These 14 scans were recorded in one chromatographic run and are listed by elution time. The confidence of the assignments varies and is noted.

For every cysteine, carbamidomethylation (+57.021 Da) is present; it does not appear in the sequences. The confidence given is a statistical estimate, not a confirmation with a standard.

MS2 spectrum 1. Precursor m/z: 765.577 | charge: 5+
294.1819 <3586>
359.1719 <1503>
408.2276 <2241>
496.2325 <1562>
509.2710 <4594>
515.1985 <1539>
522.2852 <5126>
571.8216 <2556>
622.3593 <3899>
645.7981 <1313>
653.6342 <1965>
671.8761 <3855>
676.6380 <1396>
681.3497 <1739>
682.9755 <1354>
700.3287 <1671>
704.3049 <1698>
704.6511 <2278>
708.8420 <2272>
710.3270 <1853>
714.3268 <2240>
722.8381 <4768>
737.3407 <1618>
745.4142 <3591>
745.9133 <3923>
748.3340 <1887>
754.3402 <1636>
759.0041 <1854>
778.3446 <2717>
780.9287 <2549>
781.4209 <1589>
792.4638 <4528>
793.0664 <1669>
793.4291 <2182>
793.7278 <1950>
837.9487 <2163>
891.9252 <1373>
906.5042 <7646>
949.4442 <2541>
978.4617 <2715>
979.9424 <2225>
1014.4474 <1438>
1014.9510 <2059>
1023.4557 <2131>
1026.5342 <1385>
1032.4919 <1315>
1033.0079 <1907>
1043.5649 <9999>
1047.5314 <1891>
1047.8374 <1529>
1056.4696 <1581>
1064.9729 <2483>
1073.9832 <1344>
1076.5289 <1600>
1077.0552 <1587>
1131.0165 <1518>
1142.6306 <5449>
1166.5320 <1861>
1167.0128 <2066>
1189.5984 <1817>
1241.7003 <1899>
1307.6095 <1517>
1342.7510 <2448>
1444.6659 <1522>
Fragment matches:
1043.56,y9+
906.50,y8+
1142.63,y10+
522.29,y9++
722.84,b13++
509.27,y4+
792.46,y7+
745.91,y13++ M+1
622.36,y5+
671.88,y12++
745.41,y13++
294.18,y2+
571.82,y10++
780.93,y14++
1064.97,b20-H2O++
1342.75,y12+
408.23,y3+
714.33,b13-NH3++
979.94,b18++
837.95,y15++
1023.46,b19++
1014.95,b19-NH3++
653.63,b18+++
1033.01,y19++
1241.70,y11+
1166.53,b22++
681.35,b6+
793.07,y22+++
754.34,b21+++
1076.53,y20++
496.23,b4+
1444.67,b13+
1131.02,b21++
1307.61,b12+
359.17,b3+
1014.45,b19-H2O++
1026.53,y9-NH3+
1073.98,b20++
645.80,b12-NH3++
Putative peptide: WATHGKPSEQNAHPQSSDSTNAFTVVHNGIITNFK isolated at M+3
Reliability: near certain
Close rivals: -
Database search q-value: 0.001

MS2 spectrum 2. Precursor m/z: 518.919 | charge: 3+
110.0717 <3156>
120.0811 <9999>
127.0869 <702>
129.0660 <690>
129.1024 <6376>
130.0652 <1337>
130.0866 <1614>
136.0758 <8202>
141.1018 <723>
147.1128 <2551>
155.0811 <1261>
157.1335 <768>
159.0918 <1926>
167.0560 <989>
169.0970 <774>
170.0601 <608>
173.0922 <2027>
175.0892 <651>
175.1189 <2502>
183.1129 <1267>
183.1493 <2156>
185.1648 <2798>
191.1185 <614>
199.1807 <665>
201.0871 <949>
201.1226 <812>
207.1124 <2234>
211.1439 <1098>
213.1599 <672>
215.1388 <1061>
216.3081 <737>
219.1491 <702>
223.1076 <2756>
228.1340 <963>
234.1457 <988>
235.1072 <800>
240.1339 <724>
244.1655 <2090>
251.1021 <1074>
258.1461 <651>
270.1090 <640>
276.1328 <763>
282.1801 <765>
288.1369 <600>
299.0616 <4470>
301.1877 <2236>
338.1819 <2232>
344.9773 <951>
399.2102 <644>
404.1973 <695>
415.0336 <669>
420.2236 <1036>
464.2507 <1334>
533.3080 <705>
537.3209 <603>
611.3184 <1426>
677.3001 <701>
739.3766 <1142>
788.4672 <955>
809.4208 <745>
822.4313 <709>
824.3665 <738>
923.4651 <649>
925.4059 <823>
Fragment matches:
120.08,imm(F)
136.08,imm(Y)
129.10,y1-H2O+
147.11,y1+
301.19,y3+
244.17,y2+
159.09,imm(W)
130.09,y1-NH3+
611.32,y5+
464.25,y4+
739.38,y7+
276.13,GAF internal
288.14,b2+
Putative peptide: WTLNQGDGAFYGPK isolated at M+1
Reliability: near certain
Close rivals: -
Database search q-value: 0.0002

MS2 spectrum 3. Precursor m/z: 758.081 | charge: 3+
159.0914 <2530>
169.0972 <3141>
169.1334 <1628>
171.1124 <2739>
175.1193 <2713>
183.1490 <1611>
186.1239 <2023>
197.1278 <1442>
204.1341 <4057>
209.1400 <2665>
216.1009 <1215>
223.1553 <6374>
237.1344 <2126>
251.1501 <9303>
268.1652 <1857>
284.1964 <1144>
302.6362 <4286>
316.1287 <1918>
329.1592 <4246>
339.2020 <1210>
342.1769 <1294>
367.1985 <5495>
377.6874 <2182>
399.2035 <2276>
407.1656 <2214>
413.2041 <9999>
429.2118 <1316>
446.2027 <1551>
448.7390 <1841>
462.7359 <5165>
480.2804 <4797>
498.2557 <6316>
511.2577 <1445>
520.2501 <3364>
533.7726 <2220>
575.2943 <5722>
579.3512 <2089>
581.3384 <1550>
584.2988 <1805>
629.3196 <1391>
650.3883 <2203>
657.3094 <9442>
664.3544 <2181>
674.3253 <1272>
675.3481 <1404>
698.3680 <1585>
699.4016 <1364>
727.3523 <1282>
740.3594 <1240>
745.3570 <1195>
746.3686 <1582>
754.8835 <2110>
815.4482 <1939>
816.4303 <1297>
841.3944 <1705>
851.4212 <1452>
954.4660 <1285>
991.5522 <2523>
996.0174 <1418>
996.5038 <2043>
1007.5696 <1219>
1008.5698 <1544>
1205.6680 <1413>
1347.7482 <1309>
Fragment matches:
413.20,b8++
657.31,b6+
251.15,b2+
223.16,a2+
498.26,b10++
575.29,b12-H2O++
367.20,y3+
462.74,b9++
480.28,y4+
329.16,b6++
204.13,y2+
520.25,b5+
169.10,PA internal
171.11,LG internal
991.55,y9+
533.77,b11++
407.17,GPDH internal
650.39,y6+
377.69,b7++
754.88,b15++
579.35,y5+
186.12,y2-H2O+
268.17,LGP internal
584.30,b12++
746.37,b15-NH3++
629.32,a6+
1347.75,y13+
342.18,LNN internal
339.20,PAVA internal
284.20,LAV internal
Putative peptide: HLGPDHPAVAATLNNLAVLYGK isolated at M+1
Reliability: near certain
Close rivals: -
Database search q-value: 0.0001

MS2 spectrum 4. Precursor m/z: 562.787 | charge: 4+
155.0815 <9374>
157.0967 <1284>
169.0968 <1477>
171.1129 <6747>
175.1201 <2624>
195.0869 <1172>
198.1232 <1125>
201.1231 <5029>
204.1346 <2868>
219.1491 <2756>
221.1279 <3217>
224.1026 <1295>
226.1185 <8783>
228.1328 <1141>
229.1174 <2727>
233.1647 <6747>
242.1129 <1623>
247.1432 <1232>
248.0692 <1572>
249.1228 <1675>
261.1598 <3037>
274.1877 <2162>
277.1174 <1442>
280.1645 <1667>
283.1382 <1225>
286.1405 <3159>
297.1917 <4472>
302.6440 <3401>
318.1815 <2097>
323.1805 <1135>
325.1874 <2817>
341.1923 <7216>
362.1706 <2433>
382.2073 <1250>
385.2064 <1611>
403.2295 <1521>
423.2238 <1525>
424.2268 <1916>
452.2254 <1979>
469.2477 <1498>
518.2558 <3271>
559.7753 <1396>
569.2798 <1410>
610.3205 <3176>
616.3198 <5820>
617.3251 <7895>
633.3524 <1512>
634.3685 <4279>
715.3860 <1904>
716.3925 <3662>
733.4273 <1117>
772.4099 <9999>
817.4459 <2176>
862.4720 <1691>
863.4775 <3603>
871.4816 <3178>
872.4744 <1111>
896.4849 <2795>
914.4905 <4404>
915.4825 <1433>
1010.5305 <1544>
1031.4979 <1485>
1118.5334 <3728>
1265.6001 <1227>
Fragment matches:
772.41,y7+
155.08,b2+
226.12,b3+
617.33,y5+ M+1
341.19,y3+
616.32,y5+
297.19,a4+
1118.53,y10+
716.39,y6+ M+1
871.48,y8+
610.32,b7+
286.14,GID internal
204.13,y2+
325.19,b4+
452.23,y4-NH3+
715.39,y6+
385.21,VGID internal
469.25,y4+
1031.50,y9+
559.78,y10++
382.21,b5+
1265.60,y11+
228.13,AVG internal
323.18,y3-H2O+
198.12,a3+
Putative peptide: GPAVGIDLGTTFSCVGVFQHGK isolated at M+1
Reliability: near certain
Close rivals: -
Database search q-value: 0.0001

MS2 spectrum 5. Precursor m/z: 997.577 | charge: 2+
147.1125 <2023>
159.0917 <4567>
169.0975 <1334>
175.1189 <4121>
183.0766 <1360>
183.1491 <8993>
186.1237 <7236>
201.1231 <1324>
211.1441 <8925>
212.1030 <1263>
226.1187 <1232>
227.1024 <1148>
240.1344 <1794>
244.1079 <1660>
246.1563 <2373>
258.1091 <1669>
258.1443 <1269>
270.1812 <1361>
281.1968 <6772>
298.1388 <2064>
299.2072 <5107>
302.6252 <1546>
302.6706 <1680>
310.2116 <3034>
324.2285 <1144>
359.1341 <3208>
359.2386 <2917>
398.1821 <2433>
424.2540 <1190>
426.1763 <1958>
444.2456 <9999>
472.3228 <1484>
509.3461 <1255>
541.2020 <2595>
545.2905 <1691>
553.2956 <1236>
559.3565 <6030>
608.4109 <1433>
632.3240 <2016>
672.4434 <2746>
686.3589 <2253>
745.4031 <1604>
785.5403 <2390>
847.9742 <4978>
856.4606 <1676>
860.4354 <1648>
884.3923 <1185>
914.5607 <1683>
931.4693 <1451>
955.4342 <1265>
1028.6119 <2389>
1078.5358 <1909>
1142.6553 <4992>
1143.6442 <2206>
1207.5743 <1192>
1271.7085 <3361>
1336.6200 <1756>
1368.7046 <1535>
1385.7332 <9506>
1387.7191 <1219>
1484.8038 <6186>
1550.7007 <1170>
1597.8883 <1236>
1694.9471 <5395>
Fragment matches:
1385.73,y12+
183.15,LP-CO internal
211.14,LP internal
186.12,b2+
281.20,b3-H2O+
1484.80,y13+
559.36,y5+
1694.95,y15+
299.21,b3+
1142.66,y10+
847.97,y15++
175.12,y1+
1271.71,y11+
310.21,PIV internal
359.24,y3+
672.44,y6+
1028.61,y9+
246.16,y2+
914.56,y8+
1368.70,y12-NH3+
472.32,y4+
608.41,b6+
169.10,b2-NH3+
201.12,IS internal
509.35,b5+
553.30,PIVNE internal
1597.89,y14+
424.25,PIVN internal
324.23,LPI internal
Putative peptide: GKLPIVNENNELISIIAR isolated at M+1
Reliability: near certain
Close rivals: -
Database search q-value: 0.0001

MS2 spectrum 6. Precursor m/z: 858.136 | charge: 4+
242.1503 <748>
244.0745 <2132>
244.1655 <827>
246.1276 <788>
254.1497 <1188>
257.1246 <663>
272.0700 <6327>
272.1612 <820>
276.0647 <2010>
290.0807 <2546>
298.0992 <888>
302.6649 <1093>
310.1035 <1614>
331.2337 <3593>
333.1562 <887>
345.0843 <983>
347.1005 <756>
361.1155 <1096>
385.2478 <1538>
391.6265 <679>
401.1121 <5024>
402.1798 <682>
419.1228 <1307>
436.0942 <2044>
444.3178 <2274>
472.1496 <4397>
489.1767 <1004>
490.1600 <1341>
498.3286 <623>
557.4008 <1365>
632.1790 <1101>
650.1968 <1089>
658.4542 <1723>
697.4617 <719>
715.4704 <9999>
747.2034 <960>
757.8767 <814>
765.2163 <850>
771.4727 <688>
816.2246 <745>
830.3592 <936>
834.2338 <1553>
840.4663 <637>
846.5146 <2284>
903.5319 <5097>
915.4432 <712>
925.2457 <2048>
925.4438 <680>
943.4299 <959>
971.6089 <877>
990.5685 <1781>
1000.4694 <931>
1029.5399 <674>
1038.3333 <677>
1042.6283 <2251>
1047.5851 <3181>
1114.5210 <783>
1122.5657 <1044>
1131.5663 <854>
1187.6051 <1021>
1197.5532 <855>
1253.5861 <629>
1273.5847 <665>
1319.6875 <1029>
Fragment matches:
715.47,y7+
272.07,b2-H2O+
903.53,y9+
401.11,b3-H2O+
472.15,b4-H2O+
331.23,y3+
1047.59,y11+
290.08,b2+
846.51,y8+
444.32,y4+
925.25,b7+
436.09,CDC internal
276.06,CD internal
990.57,y10+
658.45,y6+
557.40,y5+
490.16,b4+
419.12,b3+
254.15,GTL-H2O internal
632.18,b5-H2O+
361.12,CEA internal
650.20,b5+
1122.57,y23-H2O++
1319.69,y15+
747.20,b6-H2O+
298.10,CH internal
333.16,QGF internal
1131.57,y23++
765.22,b6+
272.16,GTL internal
347.10,ACD internal
242.15,LQ internal
697.46,y7-H2O+
402.18,CLQ internal
1038.33,b8+
Putative peptide: ECEACDCLQGFQLCHSLGGGTGSGMGTLLIAK isolated at M+2
Reliability: near certain
Close rivals: -
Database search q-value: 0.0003

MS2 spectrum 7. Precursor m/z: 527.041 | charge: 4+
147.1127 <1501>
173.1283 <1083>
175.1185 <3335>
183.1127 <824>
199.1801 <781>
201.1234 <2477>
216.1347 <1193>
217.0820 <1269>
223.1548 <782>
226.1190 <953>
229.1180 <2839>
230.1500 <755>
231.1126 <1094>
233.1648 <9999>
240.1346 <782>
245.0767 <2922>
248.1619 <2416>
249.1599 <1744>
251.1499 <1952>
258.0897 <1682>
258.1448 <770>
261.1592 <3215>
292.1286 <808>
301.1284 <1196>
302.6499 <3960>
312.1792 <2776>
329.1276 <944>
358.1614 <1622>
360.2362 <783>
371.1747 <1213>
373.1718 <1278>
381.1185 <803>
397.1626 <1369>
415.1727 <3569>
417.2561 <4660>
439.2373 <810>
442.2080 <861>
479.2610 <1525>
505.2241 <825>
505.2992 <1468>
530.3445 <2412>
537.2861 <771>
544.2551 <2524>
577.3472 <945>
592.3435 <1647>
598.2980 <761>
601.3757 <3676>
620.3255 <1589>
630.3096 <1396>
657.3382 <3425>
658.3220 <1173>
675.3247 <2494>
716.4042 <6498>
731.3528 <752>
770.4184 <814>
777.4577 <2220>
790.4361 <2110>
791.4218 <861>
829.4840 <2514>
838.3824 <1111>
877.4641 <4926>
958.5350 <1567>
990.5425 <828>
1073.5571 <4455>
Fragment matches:
716.40,y7+
417.26,y4+
1073.56,y10+
601.38,y6+
657.34,b6+
175.12,y1+
544.26,b5+
829.48,y8+
530.34,y5+
358.16,IDE internal
958.54,y9+
371.17,PCI internal
216.13,b2+
329.13,APC internal
442.21,APCI internal
770.42,b7+
360.24,y3+
537.29,y10++
Putative peptide: SKAPCILFIDEIDAIGGKR isolated at M+2
Reliability: near certain
Close rivals: -
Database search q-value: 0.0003

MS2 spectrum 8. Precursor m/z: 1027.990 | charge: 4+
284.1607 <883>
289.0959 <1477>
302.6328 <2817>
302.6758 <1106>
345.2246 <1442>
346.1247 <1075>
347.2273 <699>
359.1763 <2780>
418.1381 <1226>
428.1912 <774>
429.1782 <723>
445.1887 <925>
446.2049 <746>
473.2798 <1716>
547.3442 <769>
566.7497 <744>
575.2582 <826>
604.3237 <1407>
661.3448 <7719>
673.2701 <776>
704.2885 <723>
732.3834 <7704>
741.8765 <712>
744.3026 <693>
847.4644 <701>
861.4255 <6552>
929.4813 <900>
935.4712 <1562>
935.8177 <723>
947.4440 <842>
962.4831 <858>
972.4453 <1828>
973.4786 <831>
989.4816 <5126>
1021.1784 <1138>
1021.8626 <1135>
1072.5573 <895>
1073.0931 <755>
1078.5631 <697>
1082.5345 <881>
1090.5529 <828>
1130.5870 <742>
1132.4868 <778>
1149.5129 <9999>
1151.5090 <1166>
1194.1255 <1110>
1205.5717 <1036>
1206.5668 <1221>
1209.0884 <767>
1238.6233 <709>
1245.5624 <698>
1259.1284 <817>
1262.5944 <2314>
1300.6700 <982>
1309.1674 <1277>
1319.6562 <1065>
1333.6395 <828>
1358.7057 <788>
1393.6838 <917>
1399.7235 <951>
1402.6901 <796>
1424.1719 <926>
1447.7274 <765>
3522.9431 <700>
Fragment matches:
1149.51,y10+
661.34,y6+
732.38,y7+
861.43,y8+
989.48,y9+
359.18,b3+
1262.59,y11+
972.45,y9-NH3+
473.28,y4+
289.10,CQ internal
345.22,y3+
604.32,y5+
418.14,CQE internal
346.12,SEE internal
1333.64,y12+
575.26,b5+
1132.49,y10-NH3+
428.19,b4-H2O+
446.20,b4+
566.75,y10-NH3++
429.18,b4-NH3+
704.29,b6+
1245.56,y11-NH3+
Putative peptide: MNLSEEVDLEDYVARPDKISGADINAICQEAGMQAVR isolated at M+1
Reliability: toss-up
Close rivals: MNLSEEVDLEDYVARPDKISGADIN(+0.98)AICQEAGMQAVR (toss-up)
A deamidated peptide is hard to tell from a heavier isotope of the unmodified one.

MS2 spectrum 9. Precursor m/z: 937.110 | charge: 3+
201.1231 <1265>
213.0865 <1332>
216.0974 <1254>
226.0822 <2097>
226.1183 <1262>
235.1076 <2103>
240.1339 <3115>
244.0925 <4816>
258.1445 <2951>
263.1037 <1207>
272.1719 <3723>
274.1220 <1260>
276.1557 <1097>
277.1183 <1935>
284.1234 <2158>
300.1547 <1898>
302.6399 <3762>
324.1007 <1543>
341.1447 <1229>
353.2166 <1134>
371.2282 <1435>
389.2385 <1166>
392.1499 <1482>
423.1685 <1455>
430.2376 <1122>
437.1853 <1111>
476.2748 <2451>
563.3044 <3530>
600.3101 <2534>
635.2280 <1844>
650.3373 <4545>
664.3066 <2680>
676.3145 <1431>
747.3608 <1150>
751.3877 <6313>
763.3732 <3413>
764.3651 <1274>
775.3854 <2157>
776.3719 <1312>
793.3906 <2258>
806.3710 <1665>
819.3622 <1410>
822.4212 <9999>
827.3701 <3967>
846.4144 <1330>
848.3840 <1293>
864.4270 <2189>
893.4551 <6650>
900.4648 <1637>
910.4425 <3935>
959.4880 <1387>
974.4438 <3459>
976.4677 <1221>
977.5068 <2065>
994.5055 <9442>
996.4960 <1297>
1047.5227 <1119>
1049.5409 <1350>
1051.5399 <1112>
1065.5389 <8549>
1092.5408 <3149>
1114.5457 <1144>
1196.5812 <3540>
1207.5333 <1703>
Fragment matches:
822.42,y8+
994.51,y10+
1065.54,y11+
893.46,y9+
751.39,y7+
244.09,EN internal
650.34,y6+
1196.58,y12+
563.30,y5+
1092.54,b9+
240.13,b2-H2O+
258.14,b2+
476.27,y4+
793.39,b6+
864.43,b7+
775.39,b6-H2O+
235.11,DF-CO internal
226.08,EN-H2O internal
977.51,b8+
277.12,FE internal
300.15,ALD internal
806.37,b13++
324.10,CY internal
423.17,CYV internal
371.23,b3+
676.31,b5-H2O+
846.41,b7-H2O+
776.37,b6-NH3+
201.12,SL internal
274.12,LC internal
216.10,EN-CO internal
263.10,DF internal
389.24,y3+
353.22,b3-H2O+
1047.52,y11-H2O+
437.19,LCY internal
276.16,y2+
Putative peptide: EKLCYVALDFENEMATAATSSSLEK isolated at M+2
Reliability: near certain
Close rivals: -
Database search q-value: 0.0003

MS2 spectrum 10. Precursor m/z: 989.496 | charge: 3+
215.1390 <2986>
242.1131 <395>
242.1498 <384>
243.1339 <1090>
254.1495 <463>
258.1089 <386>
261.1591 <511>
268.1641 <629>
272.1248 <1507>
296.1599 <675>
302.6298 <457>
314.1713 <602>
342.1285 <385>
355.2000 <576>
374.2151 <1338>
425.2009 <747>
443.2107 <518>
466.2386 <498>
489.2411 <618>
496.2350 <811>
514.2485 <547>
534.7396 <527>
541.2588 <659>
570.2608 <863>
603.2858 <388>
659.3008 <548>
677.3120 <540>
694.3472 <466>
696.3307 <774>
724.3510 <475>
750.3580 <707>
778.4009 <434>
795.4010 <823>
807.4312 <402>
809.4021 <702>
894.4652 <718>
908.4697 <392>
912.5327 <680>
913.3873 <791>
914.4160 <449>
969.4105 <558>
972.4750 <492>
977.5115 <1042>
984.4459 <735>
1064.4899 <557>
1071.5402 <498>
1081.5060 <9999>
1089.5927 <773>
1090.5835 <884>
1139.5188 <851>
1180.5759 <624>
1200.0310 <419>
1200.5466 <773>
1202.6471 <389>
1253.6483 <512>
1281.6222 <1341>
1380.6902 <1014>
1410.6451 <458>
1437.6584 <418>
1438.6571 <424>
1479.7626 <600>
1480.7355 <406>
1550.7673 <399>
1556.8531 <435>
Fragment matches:
1081.51,y9+
215.14,a2+
272.12,AEA internal
1281.62,y11+
374.22,y3+
243.13,b2+
1380.69,y12+
496.24,b5-H2O+
425.20,b4-H2O+
984.45,y8+
750.36,y6+
296.16,b3-H2O+
541.26,y9++
268.16,VPA internal
1180.58,y10+
489.24,y4+
314.17,b3+
1479.76,y13+
1064.49,y9-NH3+
659.30,b6-H2O+
514.25,b5+
677.31,b6+
443.21,b4+
603.29,y5+
Putative peptide: EIAEAYLGTEVTHAVVTVPAYFNDAQR isolated at M+2
Reliability: near certain
Close rivals: -
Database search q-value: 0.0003

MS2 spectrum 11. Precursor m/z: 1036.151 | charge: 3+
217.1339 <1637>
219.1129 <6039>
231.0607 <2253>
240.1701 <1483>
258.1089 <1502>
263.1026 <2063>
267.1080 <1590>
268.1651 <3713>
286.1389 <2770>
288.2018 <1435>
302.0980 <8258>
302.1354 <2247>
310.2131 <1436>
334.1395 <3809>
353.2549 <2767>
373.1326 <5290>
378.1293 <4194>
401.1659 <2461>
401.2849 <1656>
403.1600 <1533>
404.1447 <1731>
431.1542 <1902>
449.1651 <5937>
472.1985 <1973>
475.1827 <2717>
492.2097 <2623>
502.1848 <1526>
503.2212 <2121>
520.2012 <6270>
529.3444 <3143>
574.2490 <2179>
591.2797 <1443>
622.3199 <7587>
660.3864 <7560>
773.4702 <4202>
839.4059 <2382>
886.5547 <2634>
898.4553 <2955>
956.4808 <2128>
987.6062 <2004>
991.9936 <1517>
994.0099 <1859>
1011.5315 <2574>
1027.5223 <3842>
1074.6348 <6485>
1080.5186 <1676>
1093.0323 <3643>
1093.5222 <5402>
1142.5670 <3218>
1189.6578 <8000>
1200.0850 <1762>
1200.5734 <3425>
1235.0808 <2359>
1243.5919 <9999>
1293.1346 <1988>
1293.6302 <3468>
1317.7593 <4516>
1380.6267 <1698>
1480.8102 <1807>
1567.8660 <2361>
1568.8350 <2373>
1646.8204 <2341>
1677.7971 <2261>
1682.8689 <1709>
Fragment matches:
1243.59,y22++
302.10,DDA internal
1189.66,y10+
660.39,y5+
1074.63,y9+
520.20,b5+
219.11,b2+
449.17,b4+
1317.76,y11+
773.47,y6+
378.13,FDD internal
334.14,b3+
1093.03,y19++
1293.63,y23++ M+1
1142.57,y20++
529.34,y4+
286.14,DAV internal
886.55,y7+
492.21,a5+
401.17,DDAV internal
1567.87,y13+
1235.08,y22-NH3++
231.06,DD internal
302.14,VSD internal
956.48,y16++
263.10,FD internal
987.61,y8+
1293.13,y23++
431.15,b4-H2O+
1480.81,y12+
1200.09,y21++
1682.87,y14+
401.28,y3+
502.18,b5-H2O+
991.99,y17++
288.20,y2+
Putative peptide: AFDDAVSDVDSANDDSYKDSTLIMQLLR isolated at M+2
Reliability: near certain
Close rivals: -
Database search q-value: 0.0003

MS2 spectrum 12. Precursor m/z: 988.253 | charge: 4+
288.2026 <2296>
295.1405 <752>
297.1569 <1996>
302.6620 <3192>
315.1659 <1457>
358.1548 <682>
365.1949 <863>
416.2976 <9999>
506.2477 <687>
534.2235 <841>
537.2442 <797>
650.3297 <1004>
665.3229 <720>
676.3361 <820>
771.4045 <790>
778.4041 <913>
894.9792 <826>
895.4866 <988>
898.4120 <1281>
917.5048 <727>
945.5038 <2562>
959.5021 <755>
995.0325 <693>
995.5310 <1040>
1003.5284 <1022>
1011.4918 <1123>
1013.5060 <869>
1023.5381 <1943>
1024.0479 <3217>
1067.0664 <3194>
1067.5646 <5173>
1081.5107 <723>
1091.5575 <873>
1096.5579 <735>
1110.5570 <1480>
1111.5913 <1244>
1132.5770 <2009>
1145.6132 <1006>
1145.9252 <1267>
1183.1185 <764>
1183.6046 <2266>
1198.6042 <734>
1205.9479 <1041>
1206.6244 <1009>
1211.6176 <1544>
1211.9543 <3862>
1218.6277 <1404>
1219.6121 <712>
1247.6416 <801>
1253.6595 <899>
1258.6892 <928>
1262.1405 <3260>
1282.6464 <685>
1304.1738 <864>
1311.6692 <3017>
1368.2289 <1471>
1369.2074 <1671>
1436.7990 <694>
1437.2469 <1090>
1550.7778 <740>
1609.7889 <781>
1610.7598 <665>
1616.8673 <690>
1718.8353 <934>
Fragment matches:
416.30,y3+
1067.56,y19++ M+1
1211.95,y33+++ M+1
1262.14,y23++
1024.05,y18++ M+1
1067.07,y19++
1311.67,y24++
945.50,y16++
1132.58,y20++
297.16,b3-H2O+
1023.54,y18++
1211.62,y33+++
1368.23,y25++
315.17,b3+
1218.63,y22++
995.53,y17++ M+1
895.49,y15++ M+1
1258.69,y11+
365.19,LNH internal
894.98,y15++
676.34,b6+
1183.12,y21++
995.03,y17++
Putative peptide: LSNPTYGDLNHLVSATMSGVTTCLRFPGQLNADLRK isolated at M+3
Reliability: likely
Close rivals: LSNPTYGDLN(+0.98)HLVSATMSGVTTCLRFPGQLNADLRK isolated at M+2 (long shot)
A deamidated peptide is hard to tell from a heavier isotope of the unmodified one.

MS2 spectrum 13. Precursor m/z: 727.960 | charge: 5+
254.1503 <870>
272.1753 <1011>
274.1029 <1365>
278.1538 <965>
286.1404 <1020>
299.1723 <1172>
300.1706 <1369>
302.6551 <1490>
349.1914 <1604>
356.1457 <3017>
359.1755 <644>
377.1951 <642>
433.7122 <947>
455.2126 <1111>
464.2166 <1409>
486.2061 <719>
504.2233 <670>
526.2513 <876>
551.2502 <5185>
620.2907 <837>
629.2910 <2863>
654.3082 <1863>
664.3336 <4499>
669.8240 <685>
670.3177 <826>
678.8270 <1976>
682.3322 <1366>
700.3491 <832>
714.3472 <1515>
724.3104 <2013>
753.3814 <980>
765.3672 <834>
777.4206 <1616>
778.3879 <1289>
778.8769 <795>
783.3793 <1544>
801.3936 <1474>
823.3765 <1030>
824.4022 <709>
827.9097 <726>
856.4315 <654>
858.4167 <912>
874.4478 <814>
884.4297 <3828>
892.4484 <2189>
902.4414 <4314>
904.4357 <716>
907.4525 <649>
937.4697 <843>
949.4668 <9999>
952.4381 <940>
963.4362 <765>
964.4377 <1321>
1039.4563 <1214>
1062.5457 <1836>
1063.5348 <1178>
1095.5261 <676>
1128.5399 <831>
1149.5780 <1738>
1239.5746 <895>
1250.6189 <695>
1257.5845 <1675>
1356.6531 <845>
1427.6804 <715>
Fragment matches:
949.47,y9+
551.25,y5+
664.33,y6+
902.44,b8+
884.43,b8-H2O+
356.15,PEE internal
629.29,b11++
892.45,y8+
678.83,b12++
654.31,PEEVAQ internal
1062.55,y10+
1149.58,y11+
1257.58,b11+
777.42,y7+
349.19,y3+
783.38,b7-H2O+
714.35,b13++
801.39,b7+
464.22,y4+
682.33,b6-H2O+
274.10,GDT internal
778.39,b14++
299.17,VAQ internal
455.21,PEEV internal
286.14,IGD internal
278.15,y2+
1239.57,b11-H2O+
526.25,PEEVA internal
1356.65,b12+
620.29,b11-H2O++
700.35,b6+
1128.54,b10+
670.32,b12-NH3++
874.45,y8-H2O+
827.91,b15++
486.21,b4-H2O+
904.44,y18++
1427.68,b13+
1250.62,y12+
669.82,b12-H2O++
1095.53,y22-NH3++
504.22,b4+
Putative peptide: EMSRPVTTPEEVAQVATISANGDTSIGDLISDAMK isolated at M+2
Reliability: very likely
Close rivals: -
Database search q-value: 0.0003

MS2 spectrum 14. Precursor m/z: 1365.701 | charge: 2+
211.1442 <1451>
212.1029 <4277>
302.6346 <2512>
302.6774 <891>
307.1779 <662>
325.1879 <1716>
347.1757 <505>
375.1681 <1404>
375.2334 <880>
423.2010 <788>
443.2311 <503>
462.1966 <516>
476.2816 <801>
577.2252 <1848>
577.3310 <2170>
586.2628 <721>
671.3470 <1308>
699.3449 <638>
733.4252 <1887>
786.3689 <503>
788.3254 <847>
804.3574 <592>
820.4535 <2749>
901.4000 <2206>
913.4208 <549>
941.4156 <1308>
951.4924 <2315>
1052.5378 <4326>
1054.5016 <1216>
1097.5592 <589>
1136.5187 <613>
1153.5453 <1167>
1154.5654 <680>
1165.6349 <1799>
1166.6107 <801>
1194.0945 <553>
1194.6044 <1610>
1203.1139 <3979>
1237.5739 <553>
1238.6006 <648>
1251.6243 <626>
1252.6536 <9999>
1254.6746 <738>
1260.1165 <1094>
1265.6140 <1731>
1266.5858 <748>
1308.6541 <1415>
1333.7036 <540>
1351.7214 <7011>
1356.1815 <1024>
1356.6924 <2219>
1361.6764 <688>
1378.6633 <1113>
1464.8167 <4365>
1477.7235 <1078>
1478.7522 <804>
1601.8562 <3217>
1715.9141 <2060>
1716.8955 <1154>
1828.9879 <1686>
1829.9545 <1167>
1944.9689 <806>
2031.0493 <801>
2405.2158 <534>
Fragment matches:
1252.65,y12+
1351.72,y13+
1464.82,y14+
1052.54,y10+
212.10,PN internal
1203.11,y22++
1601.86,y15+
820.45,y8+
951.49,y9+
1356.69,precursor-NH3++
901.40,b8+
577.33,y5+
1715.91,y16+
733.43,y7+
577.23,PNYSD internal
1165.63,y11+
1265.61,b11+
325.19,b3+
1828.99,y17+
1194.60,y22-NH3++
211.14,b2+
1308.65,y24++
375.17,PNY internal
671.35,a6+
1378.66,b12+
1260.12,y23++
1477.72,b13+
1356.18,precursor-H2O++
375.23,y3+
476.28,y4+
2031.05,y19+
423.20,PNPN internal
586.26,PNPNY internal
1154.57,y21++
307.18,b3-H2O+
699.34,b6+
1251.62,y23-NH3++
1097.56,y20++
1194.09,y22-H2O++
1333.70,y13-H2O+
2405.22,y22+
462.20,PNYS internal
786.37,b7+
Putative peptide: LPNPNYSDLNHLVSLTMSGVTTSLR isolated at M+1
Reliability: near certain
Close rivals: -
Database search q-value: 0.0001

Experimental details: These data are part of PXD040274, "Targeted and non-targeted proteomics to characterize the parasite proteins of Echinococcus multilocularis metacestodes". Sampled organism(s): Echinococcus multilocularis. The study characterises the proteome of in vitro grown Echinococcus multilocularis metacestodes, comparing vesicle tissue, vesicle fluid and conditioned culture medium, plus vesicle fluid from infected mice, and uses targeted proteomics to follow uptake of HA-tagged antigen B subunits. Conditions of this sample: material: metacestode vesicle tissue; method: nanoLC C18, Q Exactive, data-dependent label-free. The peptides come from proteins digested with trypsin. Frag. method: HCD.